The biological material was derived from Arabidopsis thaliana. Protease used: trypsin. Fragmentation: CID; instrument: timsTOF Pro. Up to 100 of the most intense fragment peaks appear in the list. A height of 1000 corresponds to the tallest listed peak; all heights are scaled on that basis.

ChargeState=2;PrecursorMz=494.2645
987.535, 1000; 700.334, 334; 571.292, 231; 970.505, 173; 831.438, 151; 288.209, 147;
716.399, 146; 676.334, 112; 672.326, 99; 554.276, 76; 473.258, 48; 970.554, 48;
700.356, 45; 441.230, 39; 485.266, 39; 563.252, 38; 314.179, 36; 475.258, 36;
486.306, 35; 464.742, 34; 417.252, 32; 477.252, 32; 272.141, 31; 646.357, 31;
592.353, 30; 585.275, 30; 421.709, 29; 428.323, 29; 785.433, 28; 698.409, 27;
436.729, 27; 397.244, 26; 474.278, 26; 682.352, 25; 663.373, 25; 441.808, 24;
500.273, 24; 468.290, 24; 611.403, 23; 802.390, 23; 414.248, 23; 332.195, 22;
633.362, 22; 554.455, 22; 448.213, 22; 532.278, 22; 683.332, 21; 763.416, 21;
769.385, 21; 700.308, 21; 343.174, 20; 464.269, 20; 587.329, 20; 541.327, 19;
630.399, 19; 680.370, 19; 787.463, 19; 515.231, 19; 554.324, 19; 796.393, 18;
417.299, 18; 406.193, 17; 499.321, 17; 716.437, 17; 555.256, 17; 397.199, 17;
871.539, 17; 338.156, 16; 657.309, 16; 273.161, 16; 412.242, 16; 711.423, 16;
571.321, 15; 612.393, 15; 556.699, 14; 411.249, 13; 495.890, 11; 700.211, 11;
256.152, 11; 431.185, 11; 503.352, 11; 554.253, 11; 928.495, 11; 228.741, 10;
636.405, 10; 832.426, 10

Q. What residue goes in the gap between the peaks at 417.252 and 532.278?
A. The peaks are 115.026 apart, matching aspartate (D) with residue mass 115.027.

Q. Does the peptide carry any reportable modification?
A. Nope.

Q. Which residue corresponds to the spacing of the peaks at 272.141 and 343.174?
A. The gap comes to 71.033. The residue that fits is alanine (A), residue mass 71.037.

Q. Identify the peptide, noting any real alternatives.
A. RDAIDEIR (95%)

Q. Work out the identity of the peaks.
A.
m/z 987.535: precursor
m/z 700.334: b6
m/z 571.292: b5
m/z 831.438: y7
m/z 288.209: y2
m/z 716.399: y6
m/z 485.266: precursor-H2O++
m/z 314.179: y5-H2O++
m/z 417.252: y3
m/z 272.141: b2
m/z 532.278: y4
m/z 343.174: b3
m/z 796.393: b7-NH3
m/z 554.253: b5-NH3

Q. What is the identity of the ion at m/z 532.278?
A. The identity of the m/z 532.278 peak is y4: the last 4 residues (DEIR), charge 1+.

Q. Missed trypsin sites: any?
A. The missed-cleavage count is 1, with no cut after R1.

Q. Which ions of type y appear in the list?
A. y2, y3, y4, y6 and y7.